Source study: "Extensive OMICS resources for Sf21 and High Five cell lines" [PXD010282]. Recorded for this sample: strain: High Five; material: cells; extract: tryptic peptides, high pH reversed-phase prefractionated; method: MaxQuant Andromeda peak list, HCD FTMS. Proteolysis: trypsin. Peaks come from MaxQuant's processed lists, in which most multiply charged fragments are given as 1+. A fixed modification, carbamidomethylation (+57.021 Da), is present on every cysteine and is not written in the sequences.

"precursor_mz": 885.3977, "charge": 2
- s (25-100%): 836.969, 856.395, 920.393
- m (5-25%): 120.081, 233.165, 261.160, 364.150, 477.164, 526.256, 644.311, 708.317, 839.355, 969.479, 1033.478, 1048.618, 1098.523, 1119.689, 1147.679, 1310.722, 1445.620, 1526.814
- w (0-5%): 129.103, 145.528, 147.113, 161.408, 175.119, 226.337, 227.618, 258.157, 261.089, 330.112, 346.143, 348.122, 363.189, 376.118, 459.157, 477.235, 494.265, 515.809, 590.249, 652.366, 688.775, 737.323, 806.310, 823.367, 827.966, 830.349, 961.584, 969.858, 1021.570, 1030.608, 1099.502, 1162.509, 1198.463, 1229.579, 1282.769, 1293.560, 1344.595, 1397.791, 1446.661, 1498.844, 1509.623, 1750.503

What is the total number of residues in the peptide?
Number of residues: 14.

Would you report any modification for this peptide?
Yes, the peptide has oxidation on M13.

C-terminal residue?
It is arginine (R).

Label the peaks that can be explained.
y7-64 856.395, y7 920.393, y8-64 969.479, a2 233.165, y5-64 644.311, y9-64 1098.523, y5 708.317, y8 1033.478, imm(F) 120.081, b2 261.160, int(TDME) 477.164, int(FTD) 364.150, y11-64 1344.595, y12 1509.623, int(DME) 376.118, int(TDM) 348.122, y10 1293.560, y9 1162.509, b4 477.235, b6 737.323, y1 175.119, y6-17 806.310, int(FTD-18) 346.143, y2-64 258.157, int(TDM-18) 330.112

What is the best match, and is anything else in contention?
LFTDMELPDAWEM[+15.9949]R
How sure: confident

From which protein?
Phospholipase A2 group XV (LOC118273418, A0A9R0DAS6, Spodoptera frugiperda), residues 286 to 299 (other genes whose proteins hold it: 2).

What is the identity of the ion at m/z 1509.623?
Ion: y12. m/z: 1509.623. Corresponds to the last 12 residues (TDMELPDAWEMR), charge 1+.

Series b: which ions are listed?
b2, b4 and b6.